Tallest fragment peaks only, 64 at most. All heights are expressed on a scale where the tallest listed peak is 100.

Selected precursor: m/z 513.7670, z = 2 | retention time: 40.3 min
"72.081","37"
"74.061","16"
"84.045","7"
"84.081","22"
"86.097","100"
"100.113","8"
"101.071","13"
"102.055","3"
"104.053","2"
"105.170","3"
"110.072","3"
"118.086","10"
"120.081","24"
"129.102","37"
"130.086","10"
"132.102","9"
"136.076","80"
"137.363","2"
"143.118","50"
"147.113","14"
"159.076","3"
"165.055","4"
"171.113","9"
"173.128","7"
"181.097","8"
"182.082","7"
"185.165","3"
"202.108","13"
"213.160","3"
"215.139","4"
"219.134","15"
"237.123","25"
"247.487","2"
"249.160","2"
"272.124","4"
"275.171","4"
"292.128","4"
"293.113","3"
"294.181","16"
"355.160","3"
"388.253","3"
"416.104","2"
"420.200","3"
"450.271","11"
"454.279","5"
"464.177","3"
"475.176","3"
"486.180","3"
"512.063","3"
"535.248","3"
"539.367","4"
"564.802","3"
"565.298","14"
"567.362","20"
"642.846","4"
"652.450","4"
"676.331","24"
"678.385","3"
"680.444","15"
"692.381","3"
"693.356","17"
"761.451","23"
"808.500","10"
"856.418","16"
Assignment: GLYQDGVFK
Posterior probability: 99%
Could also be: none found
Mods: none | Formula: C48H71N11O14 | Calculated mass: 1025.5182 Da | Error: +1.2 ppm | Explained intensity: 65% | Backbone bonds with an ion: 6 of 8 | Protein: AKT-interacting protein (AKTIP, Q9H8T0) | Protein positions: 115-123 | Order not shown by the fragments: G1-L2, G6-V7
Annotated peaks: 147.113: y1, 294.181: y2, 450.271: y4, 565.298: y5, 693.356: y6, 856.418: y7, 171.113: b2, 129.102: y1-H2O, 130.086: y1-NH3, 676.331: y6-NH3, 420.200: y7-NH3++, 143.118: a2, 272.124: internal DGV, 292.128: internal YQ, 464.177: internal YQDG, 72.081: imm. V, 84.045: imm. Q-NH3, 84.081: imm. K-NH3, 86.097: imm. L/I, 101.071: imm. Q, 120.081: imm. F, 136.076: imm. Y

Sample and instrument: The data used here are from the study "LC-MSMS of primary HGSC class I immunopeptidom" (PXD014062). The sample is from Homo sapiens. Sample preparation did not include digestion with a protease. The peptides were measured on Q Exactive HF.